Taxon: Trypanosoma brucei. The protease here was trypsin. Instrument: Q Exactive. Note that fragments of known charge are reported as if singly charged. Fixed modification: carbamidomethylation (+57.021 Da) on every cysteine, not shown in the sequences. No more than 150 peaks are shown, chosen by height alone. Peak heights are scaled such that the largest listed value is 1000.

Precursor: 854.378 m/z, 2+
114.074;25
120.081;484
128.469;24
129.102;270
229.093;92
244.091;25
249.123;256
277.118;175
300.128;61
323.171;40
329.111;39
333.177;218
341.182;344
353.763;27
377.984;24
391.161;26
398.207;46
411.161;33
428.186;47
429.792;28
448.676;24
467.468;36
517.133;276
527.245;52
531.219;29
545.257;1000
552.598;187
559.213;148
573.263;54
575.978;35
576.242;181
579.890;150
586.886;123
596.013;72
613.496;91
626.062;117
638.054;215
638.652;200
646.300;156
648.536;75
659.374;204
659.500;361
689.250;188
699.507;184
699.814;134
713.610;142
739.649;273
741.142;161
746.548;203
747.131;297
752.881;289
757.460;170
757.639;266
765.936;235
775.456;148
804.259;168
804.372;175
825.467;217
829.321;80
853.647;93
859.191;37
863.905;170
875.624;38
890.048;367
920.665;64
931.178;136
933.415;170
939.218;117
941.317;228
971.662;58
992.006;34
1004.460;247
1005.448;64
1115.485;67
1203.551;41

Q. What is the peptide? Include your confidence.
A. FENNAQAEGTTPDKGE
Estimated confidence: near certain, 99%
Alternative assignments: none

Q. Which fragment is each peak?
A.
Imm-F 120.081
a2 249.123
b2 277.118
internal NNA 300.128
y3 333.177
internal PDK 341.182
b3 391.161
internal NNAQ 428.186
y5-H2O 527.245
y5 545.257
b5-NH3 559.213
b5 576.242
y6 646.300
y8 804.372
y9 933.415
y10 1004.460
y11-NH3 1115.485
y12 1203.551

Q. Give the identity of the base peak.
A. The ion y5 gives the peak at m/z 545.257; it corresponds to the last 5 residues (PDKGE), charge 1+.

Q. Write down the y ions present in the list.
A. y3, y5, y6, y8, y9, y10 and y12.